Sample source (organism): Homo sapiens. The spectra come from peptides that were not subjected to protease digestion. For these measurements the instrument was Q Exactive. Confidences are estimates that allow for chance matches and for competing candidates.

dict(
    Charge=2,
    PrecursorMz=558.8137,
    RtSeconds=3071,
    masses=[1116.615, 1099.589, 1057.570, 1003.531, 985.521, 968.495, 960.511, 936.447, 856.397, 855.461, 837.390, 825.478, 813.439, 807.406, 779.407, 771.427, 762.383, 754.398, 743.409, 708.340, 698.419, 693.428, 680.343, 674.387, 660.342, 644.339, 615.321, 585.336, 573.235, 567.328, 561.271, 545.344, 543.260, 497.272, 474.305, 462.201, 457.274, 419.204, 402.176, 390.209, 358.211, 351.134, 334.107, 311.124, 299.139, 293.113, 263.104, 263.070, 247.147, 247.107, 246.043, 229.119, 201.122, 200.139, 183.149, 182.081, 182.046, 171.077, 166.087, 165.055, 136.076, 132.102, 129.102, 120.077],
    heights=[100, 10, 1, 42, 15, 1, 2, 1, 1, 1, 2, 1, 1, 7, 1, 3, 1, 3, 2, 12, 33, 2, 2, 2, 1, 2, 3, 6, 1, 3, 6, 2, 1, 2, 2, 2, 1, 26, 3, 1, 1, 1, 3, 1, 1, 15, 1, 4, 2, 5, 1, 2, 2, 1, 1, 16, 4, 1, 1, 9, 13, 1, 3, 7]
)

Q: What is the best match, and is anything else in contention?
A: RFDPVRVDI
Conf.: 99%

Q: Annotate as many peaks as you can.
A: 132.102 -> y1 +I | 698.419 -> y6 | 813.439 -> y7 +D | 960.511 -> y8 +F | 419.204 -> b3 +RFD | 615.321 -> b5 +PV | 771.427 -> b6 +R | 985.521 -> b8 +VD | 229.119 -> y2-18 | 402.176 -> b3-17 | 754.398 -> b6-17 | 968.495 -> b8-17 | 1116.615 -> parent | 567.328 -> internal-PVRVD
Probable co-eluting peptide: DM(ox)AKVFVEY, 2+, precursor 559.27. Ions: 182.081 -> y1 | 263.070 -> b2 | 311.124 -> y2 | 334.107 -> b3 | 462.201 -> b4 | 561.271 -> b5 | 708.340 -> b6 | 807.406 -> b7 | 855.461 -> y7 | 936.447 -> b8